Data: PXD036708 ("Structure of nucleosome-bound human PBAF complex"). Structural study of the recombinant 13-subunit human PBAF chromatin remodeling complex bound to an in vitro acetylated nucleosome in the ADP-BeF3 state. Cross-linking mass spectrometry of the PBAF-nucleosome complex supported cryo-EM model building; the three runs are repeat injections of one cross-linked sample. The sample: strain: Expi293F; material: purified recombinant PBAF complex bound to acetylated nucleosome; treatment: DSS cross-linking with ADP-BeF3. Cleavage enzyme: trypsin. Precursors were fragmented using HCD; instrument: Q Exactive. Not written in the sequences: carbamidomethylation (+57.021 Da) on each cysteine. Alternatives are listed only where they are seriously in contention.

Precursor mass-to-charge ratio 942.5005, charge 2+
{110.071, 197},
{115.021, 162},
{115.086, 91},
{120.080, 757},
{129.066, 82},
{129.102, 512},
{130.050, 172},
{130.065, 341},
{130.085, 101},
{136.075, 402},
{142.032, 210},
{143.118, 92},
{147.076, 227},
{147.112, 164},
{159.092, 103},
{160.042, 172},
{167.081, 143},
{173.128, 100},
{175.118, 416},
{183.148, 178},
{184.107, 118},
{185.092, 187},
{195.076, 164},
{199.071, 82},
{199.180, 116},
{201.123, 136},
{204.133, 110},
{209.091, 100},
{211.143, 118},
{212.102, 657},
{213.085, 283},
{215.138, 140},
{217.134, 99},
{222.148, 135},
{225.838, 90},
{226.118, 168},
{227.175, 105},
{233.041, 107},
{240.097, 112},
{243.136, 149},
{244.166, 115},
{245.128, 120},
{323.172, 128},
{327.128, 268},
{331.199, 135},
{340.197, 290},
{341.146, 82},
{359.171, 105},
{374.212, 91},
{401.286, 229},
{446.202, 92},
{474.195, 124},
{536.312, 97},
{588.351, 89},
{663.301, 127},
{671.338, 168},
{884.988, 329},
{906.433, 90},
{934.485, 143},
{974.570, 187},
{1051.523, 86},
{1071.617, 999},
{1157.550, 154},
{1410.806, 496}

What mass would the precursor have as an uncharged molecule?
1882.986 Da, the result of (m/z minus 1.00728) times 2.

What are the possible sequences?
DPNFPNKPPLTFDIIR
Confidence in the match: high, 99%

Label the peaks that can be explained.
175.12 = y1; 401.29 = y3; 974.57 = y8; 1071.62 = y9; 536.31 = y9^2; 1410.81 = y12; 884.99 = y15^2; 213.09 = b2; 327.13 = b3; 474.20 = b4; 195.08 = b2-18; 185.09 = a2; 446.20 = a4; 340.20 = internal PNK; 359.17 = internal PNF; 671.34 = internal PPLTFD; 120.08 = imm. F

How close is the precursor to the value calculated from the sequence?
Using the theoretical m/z of 942.5043, one obtains an error of -4.1 ppm.

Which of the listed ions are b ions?
b2, b3 and b4.

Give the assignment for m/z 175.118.
The ion y1 gives the peak at m/z 175.118; it corresponds to the last residue (R), charge 1+.